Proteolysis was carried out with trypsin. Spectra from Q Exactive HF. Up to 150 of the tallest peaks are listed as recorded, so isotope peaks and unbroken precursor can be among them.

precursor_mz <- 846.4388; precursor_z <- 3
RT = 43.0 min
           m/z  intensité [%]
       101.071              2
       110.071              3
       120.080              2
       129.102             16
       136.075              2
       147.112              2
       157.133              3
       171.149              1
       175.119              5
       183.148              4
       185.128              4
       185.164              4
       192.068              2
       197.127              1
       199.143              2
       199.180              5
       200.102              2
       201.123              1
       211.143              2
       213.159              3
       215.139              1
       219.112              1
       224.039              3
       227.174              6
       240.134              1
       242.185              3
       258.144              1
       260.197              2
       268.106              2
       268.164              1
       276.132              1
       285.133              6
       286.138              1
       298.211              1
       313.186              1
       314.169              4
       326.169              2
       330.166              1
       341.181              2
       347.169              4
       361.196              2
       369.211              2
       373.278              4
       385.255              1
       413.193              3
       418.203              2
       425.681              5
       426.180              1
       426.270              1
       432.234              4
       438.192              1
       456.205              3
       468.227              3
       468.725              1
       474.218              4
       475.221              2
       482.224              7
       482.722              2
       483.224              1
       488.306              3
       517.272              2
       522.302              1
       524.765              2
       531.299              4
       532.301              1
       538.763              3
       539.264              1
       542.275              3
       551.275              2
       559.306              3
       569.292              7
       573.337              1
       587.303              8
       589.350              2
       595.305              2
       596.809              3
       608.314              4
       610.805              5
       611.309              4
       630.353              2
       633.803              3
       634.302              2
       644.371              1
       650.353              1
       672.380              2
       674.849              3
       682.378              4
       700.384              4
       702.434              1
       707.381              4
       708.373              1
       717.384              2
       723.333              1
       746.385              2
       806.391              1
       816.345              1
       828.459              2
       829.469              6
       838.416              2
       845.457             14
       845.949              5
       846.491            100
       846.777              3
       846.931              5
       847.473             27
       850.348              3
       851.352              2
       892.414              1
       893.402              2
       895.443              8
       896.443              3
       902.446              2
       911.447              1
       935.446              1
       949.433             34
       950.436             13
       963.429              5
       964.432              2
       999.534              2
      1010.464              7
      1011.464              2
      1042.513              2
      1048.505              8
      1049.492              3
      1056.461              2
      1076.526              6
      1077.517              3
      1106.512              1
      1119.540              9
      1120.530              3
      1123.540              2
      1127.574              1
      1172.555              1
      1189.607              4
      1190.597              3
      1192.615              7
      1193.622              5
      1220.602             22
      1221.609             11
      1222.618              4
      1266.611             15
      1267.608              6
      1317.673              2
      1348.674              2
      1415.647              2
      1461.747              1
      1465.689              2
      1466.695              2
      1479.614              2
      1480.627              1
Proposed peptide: FHQQHGDIILKPLDGMGGASIFR
P(correct): 99%
Formula: C114H177N33O31S
Monoisotopic mass: 2536.3009 Da
Error: -2.5 ppm
Backbone bonds with an ion: 15 of 22
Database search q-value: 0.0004
Order not shown by the fragments: F1-H2, Q4-D7, G18-A19, S20-F22
Peak assignments:
m/z 101.071: immonium Q
m/z 110.071: immonium H
m/z 120.080: immonium F
m/z 175.119: y1
m/z 285.133: b2
m/z 286.138: internal-GDI
m/z 326.169: internal-PLD
m/z 413.193: b3
m/z 425.681: b7++
m/z 426.180: b7++ M+1
m/z 482.224: b8++
m/z 482.722: b8++ M+1
m/z 483.224: b8++ M+2
m/z 522.302: y4
m/z 538.763: b9++
m/z 539.264: b9++ M+1
m/z 595.305: b10++
m/z 610.805: y12++
m/z 611.309: y12++ M+1
m/z 650.353: y6
m/z 674.849: y13++
m/z 707.381: y7
m/z 838.416: y8
m/z 850.348: b7
m/z 851.352: b7 M+1
m/z 895.443: y9
m/z 896.443: y9 M+1
m/z 935.446: a8
m/z 963.429: b8
m/z 964.432: b8 M+1
m/z 1010.464: y10
m/z 1011.464: y10 M+1
m/z 1076.526: b9
m/z 1106.512: y11-NH3
m/z 1123.540: y11
m/z 1189.607: b10
m/z 1220.602: y12
m/z 1221.609: y12 M+1
m/z 1222.618: y12 M+2